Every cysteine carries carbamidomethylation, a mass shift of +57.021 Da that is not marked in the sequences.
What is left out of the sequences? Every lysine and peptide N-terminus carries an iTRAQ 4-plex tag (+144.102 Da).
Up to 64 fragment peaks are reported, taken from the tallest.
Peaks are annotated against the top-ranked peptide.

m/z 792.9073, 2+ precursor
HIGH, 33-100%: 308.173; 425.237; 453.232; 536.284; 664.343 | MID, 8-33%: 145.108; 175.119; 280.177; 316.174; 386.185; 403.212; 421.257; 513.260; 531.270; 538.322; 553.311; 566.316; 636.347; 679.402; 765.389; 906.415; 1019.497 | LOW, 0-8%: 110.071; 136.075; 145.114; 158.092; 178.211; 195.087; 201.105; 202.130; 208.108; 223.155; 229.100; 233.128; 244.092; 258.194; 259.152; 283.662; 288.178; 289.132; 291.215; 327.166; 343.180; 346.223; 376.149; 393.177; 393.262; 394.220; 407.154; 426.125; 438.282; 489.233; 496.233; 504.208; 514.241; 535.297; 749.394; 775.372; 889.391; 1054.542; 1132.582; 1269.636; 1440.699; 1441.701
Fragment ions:
* 175.12 = y1 +R
* 403.21 = y3 +PM
* 531.27 = y4 +Q
* 906.42 = y7 +PYD
* 1019.50 = y8 +L
* 1132.58 = y9 +I
* 1269.64 = y10 +H
* 202.13 = b1 +G
* 259.15 = b2 +G
* 316.17 = b3 +G
* 453.23 = b4 +H
* 566.32 = b5 +I
* 679.40 = b6 +L
* 1054.54 = b9 +PYD
* 158.09 = y1-NH3
* 289.13 = y2-NH3
* 386.19 = y3-NH3
* 513.26 = y4-H2O
* 514.24 = y4-NH3
* 889.39 = y7-NH3
* 288.18 = a3
* 425.24 = a4
* 538.32 = a5
* 308.17 = int(GHI)
* 376.15 = int(PYD)
* 407.15 = int(YDQ)
* 421.26 = int(GHIL)
* 489.23 = int(LPYD)
* 504.21 = int(PYDQ)
* 110.07 = imm H
* 136.08 = imm Y
* 145.11 = intact tag
Peptide: GGGHILPYDQPMR, confident, 99%
Modified residues: only the fixed ones
Molecular formula: C67[13C]3H109N20[15N]O19S
Calculated mass: 1583.8000 Da
Matched intensity: 60%
Protein: Probable serine carboxypeptidase CPVL (Cpvl, Q9D3S9)
Species: Mus musculus
Stretches of unproven order: P7-D9, P11-M12

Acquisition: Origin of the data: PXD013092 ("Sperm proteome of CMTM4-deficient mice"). organism=Mus musculus. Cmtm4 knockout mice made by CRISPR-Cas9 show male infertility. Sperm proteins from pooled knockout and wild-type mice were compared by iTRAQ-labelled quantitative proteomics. Recorded for this sample: material: sperm; itraq mix: Cmtm4 knockout and wild type. Peptides were produced with trypsin as the protease. Which instrument? Q Exactive.